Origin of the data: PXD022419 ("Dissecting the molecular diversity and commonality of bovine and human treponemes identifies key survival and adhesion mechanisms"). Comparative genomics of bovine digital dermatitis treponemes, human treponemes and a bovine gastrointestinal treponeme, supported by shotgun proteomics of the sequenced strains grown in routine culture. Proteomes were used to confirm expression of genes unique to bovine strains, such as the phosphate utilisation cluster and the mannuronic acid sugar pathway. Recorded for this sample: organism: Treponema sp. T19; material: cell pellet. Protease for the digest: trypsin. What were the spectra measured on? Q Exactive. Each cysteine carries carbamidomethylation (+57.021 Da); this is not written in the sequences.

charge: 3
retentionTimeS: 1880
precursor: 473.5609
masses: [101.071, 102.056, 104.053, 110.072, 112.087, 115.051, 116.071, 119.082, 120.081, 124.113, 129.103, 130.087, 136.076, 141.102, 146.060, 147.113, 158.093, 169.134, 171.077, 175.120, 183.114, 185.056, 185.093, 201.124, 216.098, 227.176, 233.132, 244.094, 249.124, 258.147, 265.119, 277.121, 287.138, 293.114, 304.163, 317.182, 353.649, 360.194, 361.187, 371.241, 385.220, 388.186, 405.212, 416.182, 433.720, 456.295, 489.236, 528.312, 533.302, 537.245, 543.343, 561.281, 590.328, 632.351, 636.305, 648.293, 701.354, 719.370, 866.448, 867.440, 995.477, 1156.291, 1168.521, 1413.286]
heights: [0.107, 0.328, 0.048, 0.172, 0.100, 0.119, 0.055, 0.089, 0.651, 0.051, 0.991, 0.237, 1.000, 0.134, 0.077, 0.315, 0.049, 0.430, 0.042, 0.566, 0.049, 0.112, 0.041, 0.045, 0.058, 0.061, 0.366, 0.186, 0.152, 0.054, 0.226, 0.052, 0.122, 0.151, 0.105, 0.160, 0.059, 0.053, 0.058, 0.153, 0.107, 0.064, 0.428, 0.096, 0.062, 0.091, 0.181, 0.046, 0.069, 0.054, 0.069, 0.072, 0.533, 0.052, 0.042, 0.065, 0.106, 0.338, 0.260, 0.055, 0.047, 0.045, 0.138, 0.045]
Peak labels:
| m/z | ion |
|---|---|
| 175.120 | y1 |
| 304.163 | y2 |
| 405.212 | y3 |
| 533.302 | y4 |
| 590.328 | y5 |
| 719.370 | y6 |
| 360.194 | y6²⁺ |
| 866.448 | y7 |
| 433.720 | y7²⁺ |
| 995.477 | y8 |
| 636.305 | y10²⁺ |
| 158.093 | y1-NH3 |
| 287.138 | y2-NH3 |
| 388.186 | y3-NH3 |
| 258.147 | y4-H2O²⁺ |
| 701.354 | y6-H2O |
| 489.236 | y8-H2O²⁺ |
| 233.132 | a2 |
| 249.124 | EF-CO internal |
| 265.119 | YE-CO internal |
| 277.121 | EF internal |
| 293.114 | YE internal |
| 102.056 | immonium E |
| 104.053 | immonium M |
| 112.087 | immonium R-NH3 |
| 120.081 | immonium F |
| 136.076 | immonium Y |
Shortlist:
#1 M[Oxidation]IYEFEGKTER [almost certain]
Theoretical neutral mass: 1417.6548 Da; Precursor mass error: +4.3 ppm; Matched intensity: 57%; Bonds covered: 9 of 10; Residues the ladder does not order: I2-Y3